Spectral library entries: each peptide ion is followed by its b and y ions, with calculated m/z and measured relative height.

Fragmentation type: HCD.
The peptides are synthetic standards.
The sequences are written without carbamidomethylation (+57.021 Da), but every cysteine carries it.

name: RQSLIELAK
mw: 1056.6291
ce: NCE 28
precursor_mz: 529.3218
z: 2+
MZ: [147.113, 218.150, 299.687, 331.234, 364.208, 420.751, 456.269, 460.277, 485.283, 598.367, 727.410, 773.477, 840.494, 901.535, 911.531]
intensity: [47, 44, 4, 25, 12, 10, 2, 8, 9, 19, 100, 2, 62, 4, 81]
ion: ["y1", "y2", "b5²⁺", "y3", "b6²⁺", "b7²⁺", "b8²⁺", "y4", "b4", "b5", "b6", "y7", "b7", "y8", "b8"]

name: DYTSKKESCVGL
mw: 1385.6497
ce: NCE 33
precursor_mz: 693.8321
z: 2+
MZ: [132.102, 189.123, 279.098, 288.192, 380.145, 426.709, 448.222, 467.177, 470.225, 504.263, 535.254, 550.240, 554.787, 595.272, 599.774, 628.285, 636.319, 664.297, 723.367, 792.392, 852.410, 939.442, 1007.519, 1099.472, 1108.567, 1198.541, 1255.562]
intensity: [17, 44, 100, 17, 33, 1, 5, 3, 4, 8, 3, 10, 34, 3, 13, 6, 20, 1, 6, 19, 9, 6, 20, 9, 15, 3, 1]
ion: ["y1", "y2", "b2", "y3", "b3", "b7²⁺", "y4", "b4", "b8²⁺", "y9²⁺", "y5", "b9²⁺", "y10²⁺", "b5", "b10²⁺", "b11²⁺", "y11²⁺", "y6", "b6", "y7", "b7", "b8", "y9", "b9", "y10", "b10", "b11"]

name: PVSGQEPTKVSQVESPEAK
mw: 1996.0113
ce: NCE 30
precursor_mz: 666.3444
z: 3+
MZ: [147.113, 197.128, 218.150, 284.160, 444.245, 512.277, 531.277, 598.283, 601.325, 660.320, 700.375, 759.388, 764.896, 796.384, 857.436, 890.442, 900.952, 950.487, 974.479, 1073.547, 1399.743]
intensity: [17, 30, 14, 8, 16, 6, 12, 11, 5, 16, 15, 10, 6, 5, 14, 6, 100, 18, 20, 8, 6]
ion: ["y1", "b2", "y2", "b3", "y4", "b10²⁺", "y5", "b6", "y11²⁺", "y6", "y13²⁺", "y7", "y14²⁺", "b8", "y16²⁺", "b17²⁺", "y17²⁺", "y18²⁺", "y9", "y10", "y13"]

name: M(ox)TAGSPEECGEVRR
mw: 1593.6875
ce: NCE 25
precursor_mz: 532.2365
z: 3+
MZ: [175.119, 215.648, 249.090, 308.680, 320.127, 377.149, 388.695, 430.288, 453.217, 464.181, 517.738, 561.234, 566.264, 609.780, 638.291, 673.810, 690.276, 710.795, 724.333, 776.383, 905.426]
intensity: [1, 1, 25, 1, 5, 1, 3, 1, 3, 1, 2, 1, 43, 13, 81, 100, 1, 1, 23, 1, 1]
ion: ["y1", "y3²⁺", "b2", "y5²⁺", "b3", "b4", "y6²⁺", "y3", "y7²⁺", "b5", "y8²⁺", "b6", "y9²⁺", "y10²⁺", "y11²⁺", "y12²⁺", "b7", "b13²⁺", "y13²⁺", "y6", "y7"]

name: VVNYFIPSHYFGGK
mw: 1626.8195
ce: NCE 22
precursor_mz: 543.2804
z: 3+
MZ: [147.113, 199.144, 204.134, 261.156, 313.187, 354.677, 398.193, 408.224, 446.719, 476.250, 503.261, 529.277, 571.287, 576.795, 623.319, 658.327, 708.346, 715.349, 736.403, 764.883, 795.378, 892.431, 1005.515, 1152.584, 1315.647]
intensity: [1, 45, 1, 3, 12, 1, 1, 1, 21, 3, 8, 1, 1, 17, 1, 18, 1, 100, 1, 14, 1, 25, 4, 3, 1]
ion: ["y1", "b2", "y2", "y3", "b3", "y6²⁺", "y7²⁺", "y4", "y8²⁺", "b4", "y9²⁺", "b9²⁺", "y5", "y10²⁺", "b5", "y11²⁺", "y6", "y12²⁺", "b6", "y13²⁺", "y7", "y8", "y9", "y10", "y11"]

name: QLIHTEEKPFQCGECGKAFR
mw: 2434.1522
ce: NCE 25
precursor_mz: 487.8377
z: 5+
MZ: [175.119, 242.150, 289.674, 322.187, 369.689, 393.224, 434.211, 462.721, 486.220, 528.919, 542.737, 566.603, 571.933, 593.341, 612.325, 614.947, 648.629, 728.827, 738.372]
intensity: [12, 11, 9, 7, 24, 23, 17, 65, 34, 17, 100, 9, 20, 40, 73, 18, 77, 22, 13]
ion: ["y1", "b2", "y5²⁺", "y2", "y6²⁺", "y3", "y7²⁺", "y8²⁺", "y12³⁺", "y13³⁺", "y9²⁺", "b14³⁺", "y14³⁺", "b5", "b10²⁺", "y15³⁺", "y16³⁺", "y12²⁺", "y6"]

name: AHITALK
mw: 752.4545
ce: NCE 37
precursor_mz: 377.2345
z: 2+
MZ: [147.113, 209.103, 260.197, 304.182, 322.187, 331.234, 341.716, 423.235, 432.282, 494.272, 545.366]
intensity: [47, 100, 20, 1, 19, 7, 7, 21, 13, 5, 9]
ion: ["y1", "b2", "y2", "b6²⁺", "b3", "y3", "y6²⁺", "b4", "y4", "b5", "y5"]

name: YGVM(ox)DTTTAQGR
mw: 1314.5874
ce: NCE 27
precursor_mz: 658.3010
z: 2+
MZ: [175.119, 221.092, 232.140, 320.160, 360.199, 431.236, 467.196, 498.724, 532.284, 548.259, 576.769, 582.223, 633.331, 683.271, 734.379, 784.318, 849.406, 885.366, 956.403, 996.441, 1084.462, 1095.510, 1152.531]
intensity: [3, 39, 29, 38, 21, 28, 35, 36, 34, 39, 16, 18, 59, 7, 52, 3, 100, 2, 2, 72, 3, 5, 11]
ion: ["y1", "b2", "y2", "b3", "y3", "y4", "b4", "y9²⁺", "y5", "y10²⁺", "y11²⁺", "b5", "y6", "b6", "y7", "b7", "y8", "b8", "b9", "y9", "b10", "y10", "y11"]

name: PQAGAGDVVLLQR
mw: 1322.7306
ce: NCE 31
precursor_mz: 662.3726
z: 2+
MZ: [175.119, 226.119, 297.156, 303.178, 354.177, 416.262, 425.214, 529.346, 597.263, 613.846, 628.414, 727.482, 795.400, 842.509, 899.531, 970.568, 1027.589, 1098.627, 1226.685]
intensity: [23, 100, 35, 9, 10, 11, 8, 14, 7, 8, 12, 18, 4, 9, 40, 13, 50, 97, 8]
ion: ["y1", "b2", "b3", "y2", "b4", "y3", "b5", "y4", "b7", "y12²⁺", "y5", "y6", "b9", "y7", "y8", "y9", "y10", "y11", "y12"]

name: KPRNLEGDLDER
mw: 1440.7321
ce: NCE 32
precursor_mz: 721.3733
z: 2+
MZ: [175.119, 226.155, 304.162, 382.256, 419.188, 455.741, 496.299, 512.283, 532.273, 569.796, 608.799, 609.383, 634.318, 657.326, 704.321, 738.426, 795.447, 833.364, 910.474, 946.448, 1023.558, 1060.491, 1138.585, 1267.628]
intensity: [16, 1, 100, 2, 1, 1, 1, 1, 19, 2, 9, 1, 1, 7, 10, 7, 1, 2, 21, 1, 1, 5, 53, 6]
ion: ["y1", "b2", "y2", "b3", "y3", "b8²⁺", "b4", "b9²⁺", "y4", "b10²⁺", "y10²⁺", "b5", "b11²⁺", "y11²⁺", "y6", "b6", "b7", "y7", "b8", "y8", "b9", "y9", "b10", "b11"]